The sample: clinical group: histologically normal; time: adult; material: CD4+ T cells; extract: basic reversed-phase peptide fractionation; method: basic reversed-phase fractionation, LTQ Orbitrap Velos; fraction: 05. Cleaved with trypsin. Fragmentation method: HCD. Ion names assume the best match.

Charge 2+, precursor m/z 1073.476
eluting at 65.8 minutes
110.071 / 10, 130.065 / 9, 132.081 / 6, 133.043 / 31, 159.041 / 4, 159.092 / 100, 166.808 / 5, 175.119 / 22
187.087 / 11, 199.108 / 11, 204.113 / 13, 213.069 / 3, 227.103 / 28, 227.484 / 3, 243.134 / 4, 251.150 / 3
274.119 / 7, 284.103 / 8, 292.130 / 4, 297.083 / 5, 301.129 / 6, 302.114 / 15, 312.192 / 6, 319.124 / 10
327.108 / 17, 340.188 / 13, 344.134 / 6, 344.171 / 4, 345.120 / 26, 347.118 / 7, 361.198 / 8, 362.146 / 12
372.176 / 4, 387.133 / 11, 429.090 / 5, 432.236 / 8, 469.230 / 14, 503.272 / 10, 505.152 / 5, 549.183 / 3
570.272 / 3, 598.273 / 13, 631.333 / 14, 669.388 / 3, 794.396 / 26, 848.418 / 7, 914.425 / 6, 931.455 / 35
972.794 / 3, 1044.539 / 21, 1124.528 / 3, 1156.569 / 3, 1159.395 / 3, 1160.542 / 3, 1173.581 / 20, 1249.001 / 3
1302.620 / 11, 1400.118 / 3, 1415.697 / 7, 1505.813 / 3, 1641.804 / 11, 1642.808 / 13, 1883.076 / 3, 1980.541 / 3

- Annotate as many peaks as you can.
  y1 at 175.119, y2 at 361.198, y3 at 432.236, y4 at 503.272, y5 at 631.333, y6 at 794.396, y7 at 931.455, y8 at 1044.539, y9 at 1173.581, y10 at 1302.620, y11 at 1415.697, y13 at 1641.804, b1 at 159.041, b2 at 345.120, b3 at 505.152, y2-NH3 at 344.171, y7-NH3 at 914.425, b2-H2O at 327.108, internal PE-CO at 199.108, internal PE at 227.103, internal EL at 243.134, internal LH at 251.150, internal YQ at 292.130, internal HY at 301.129, internal WC(+57.02)-CO at 319.124, internal PEL at 340.188, internal WC(+57.02) at 347.118, internal ELE at 372.176, internal C(+57.02)PE at 387.133, internal PELE at 469.230, internal PELEE at 598.273, imm. H at 110.071, imm. C(cam) at 133.043, imm. W at 159.092, y13 M+1 at 1642.808

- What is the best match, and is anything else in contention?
  (+43.01)-DWC(+57.02)PELEELHYQAAWR
ID confidence: 99%

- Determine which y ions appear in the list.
  y1, y2, y3, y4, y5, y6, y7, y8, y9, y10, y11 and y13.

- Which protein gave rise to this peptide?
  Serine-protein kinase ATM (ATM, Q13315), residues 2090 to 2105.

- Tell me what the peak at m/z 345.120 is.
  The identity of the m/z 345.120 peak is b2: the first 2 residues (DW), charge 1+.